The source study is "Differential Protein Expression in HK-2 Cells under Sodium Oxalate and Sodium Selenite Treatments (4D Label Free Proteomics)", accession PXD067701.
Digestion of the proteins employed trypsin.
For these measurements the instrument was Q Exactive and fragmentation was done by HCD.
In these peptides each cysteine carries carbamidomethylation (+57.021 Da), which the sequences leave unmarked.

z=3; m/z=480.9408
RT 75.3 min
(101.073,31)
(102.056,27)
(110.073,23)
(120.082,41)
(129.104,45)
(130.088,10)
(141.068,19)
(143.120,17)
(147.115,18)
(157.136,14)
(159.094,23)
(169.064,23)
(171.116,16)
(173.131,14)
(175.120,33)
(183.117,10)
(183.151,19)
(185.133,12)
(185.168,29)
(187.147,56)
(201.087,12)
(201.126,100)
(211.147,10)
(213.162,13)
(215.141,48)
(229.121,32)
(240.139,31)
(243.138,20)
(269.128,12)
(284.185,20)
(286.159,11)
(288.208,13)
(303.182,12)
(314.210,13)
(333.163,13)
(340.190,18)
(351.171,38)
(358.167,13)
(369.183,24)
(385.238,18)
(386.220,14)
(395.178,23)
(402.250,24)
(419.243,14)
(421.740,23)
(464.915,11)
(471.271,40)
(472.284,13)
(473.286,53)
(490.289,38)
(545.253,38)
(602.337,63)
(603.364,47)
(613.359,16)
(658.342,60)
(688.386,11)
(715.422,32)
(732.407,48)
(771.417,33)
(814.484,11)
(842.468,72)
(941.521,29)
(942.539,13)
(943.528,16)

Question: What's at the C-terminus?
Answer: The residue is lysine (K).

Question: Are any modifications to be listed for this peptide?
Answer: No, there is none to report.

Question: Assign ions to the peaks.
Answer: a1 = 102.056, immonium H = 110.073, y1-H2O = 129.104, y1-NH3 = 130.088, y1 = 147.115, b2-H2O = 169.064, internal VTL = 314.210, b4-H2O = 369.183, y6^2 = 386.220, y7^2 = 421.740, y8^2 = 471.271, y4 = 545.253, y5 = 658.342, y6 = 771.417, y7 = 842.468, y8 = 941.521

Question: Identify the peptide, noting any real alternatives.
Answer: EGVTLVAILCTHK
Reliability: confident

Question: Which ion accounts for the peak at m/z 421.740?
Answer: Ion: y7^2. m/z: 421.740. Corresponds to the last 7 residues (AILCTHK), charge 2+.

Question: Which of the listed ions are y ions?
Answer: y1, y4, y5, y6, y7 and y8.

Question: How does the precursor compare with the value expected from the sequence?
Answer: By calculation the m/z is 480.9342, which means an error of +13.8 ppm.

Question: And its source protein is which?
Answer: Probable thioesterase PNKD (PNKD, Q8N490), residues 161 to 173.